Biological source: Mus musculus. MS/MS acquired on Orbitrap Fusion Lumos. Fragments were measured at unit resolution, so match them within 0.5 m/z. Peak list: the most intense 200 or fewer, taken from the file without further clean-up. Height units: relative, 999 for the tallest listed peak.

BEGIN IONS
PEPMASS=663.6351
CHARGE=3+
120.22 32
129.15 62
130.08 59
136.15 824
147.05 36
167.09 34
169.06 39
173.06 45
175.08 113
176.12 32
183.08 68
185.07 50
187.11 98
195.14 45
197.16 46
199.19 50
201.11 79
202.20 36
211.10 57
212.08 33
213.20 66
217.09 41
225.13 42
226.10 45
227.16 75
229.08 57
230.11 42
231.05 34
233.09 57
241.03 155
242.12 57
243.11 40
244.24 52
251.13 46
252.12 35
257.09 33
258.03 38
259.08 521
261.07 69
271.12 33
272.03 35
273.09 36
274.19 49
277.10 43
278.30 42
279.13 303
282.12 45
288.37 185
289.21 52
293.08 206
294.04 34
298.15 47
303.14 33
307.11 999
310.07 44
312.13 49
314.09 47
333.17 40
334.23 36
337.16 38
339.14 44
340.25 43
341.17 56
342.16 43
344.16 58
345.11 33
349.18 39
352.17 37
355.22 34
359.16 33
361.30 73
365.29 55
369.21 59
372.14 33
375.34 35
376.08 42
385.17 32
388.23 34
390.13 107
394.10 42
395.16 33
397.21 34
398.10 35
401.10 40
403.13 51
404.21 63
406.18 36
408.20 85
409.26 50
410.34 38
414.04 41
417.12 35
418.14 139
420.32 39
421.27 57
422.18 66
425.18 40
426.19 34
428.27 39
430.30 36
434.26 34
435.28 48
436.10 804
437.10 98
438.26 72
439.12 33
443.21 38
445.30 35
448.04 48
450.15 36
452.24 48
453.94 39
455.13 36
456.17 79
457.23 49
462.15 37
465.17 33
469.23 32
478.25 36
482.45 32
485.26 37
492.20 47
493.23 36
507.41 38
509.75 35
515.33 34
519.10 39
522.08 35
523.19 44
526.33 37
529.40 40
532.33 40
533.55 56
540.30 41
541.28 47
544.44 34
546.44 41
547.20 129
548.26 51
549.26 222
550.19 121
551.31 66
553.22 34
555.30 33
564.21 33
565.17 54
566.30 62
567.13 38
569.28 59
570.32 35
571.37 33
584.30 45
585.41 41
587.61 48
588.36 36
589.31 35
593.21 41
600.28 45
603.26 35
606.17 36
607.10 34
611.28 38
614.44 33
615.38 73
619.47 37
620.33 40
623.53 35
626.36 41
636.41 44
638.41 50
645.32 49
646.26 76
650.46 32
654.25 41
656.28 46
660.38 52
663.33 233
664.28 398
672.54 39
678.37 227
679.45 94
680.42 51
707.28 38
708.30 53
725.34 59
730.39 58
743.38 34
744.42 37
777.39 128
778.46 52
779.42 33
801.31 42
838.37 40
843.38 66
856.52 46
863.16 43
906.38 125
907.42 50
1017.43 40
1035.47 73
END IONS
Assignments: none made
Best candidate: unassigned
Observed mass: 1987.883 Da